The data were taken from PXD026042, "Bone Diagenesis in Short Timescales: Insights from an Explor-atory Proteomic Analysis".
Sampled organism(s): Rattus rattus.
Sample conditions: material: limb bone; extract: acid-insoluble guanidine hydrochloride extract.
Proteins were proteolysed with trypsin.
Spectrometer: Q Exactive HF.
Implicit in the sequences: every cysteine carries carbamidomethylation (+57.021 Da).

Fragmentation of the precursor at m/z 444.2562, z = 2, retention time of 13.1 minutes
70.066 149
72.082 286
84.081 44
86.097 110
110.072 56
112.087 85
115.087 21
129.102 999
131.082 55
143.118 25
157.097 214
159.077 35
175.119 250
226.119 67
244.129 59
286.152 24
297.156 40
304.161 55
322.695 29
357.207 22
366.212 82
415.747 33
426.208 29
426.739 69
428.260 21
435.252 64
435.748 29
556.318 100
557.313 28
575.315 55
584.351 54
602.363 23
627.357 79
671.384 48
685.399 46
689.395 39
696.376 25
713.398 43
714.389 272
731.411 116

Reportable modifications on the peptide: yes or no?
None.

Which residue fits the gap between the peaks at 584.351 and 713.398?
The separation is 129.047, consistent with glutamate (E) at residue mass 129.043.

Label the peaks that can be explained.
175.12 (y(1) +R); 304.16 (y(2) +E); 322.70 (y(5)^2+ +AIR); 731.41 (y(6) +S); 366.21 (y(6)^2+); 415.75 (y(7)^2+ +V); 157.10 (b(2) +GV); 244.13 (b(3) +S); 584.35 (b(6) +AIR); 713.40 (b(7) +E); 286.15 (y(2)-H2O); 556.32 (y(4)-NH3); 627.36 (y(5)-NH3); 714.39 (y(6)-NH3); 226.12 (b(3)-H2O); 297.16 (b(4)-H2O); 129.10 (a(2)); 685.40 (a(7)); 435.25 (p-H2O^2+); 435.75 (p-NH3^2+); 131.08 (internal SA-CO); 159.08 (internal SA); 428.26 (internal SAIR); 72.08 (imm. V); 86.10 (imm. L/I); 112.09 (imm. R-NH3)

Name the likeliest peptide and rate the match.
GVSAIRER (confidence 0.99)

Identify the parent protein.
Apolipoprotein E (Apoe, P02650, Rattus norvegicus), residues 183 to 190; the same sequence is also encoded elsewhere (other genes: 2).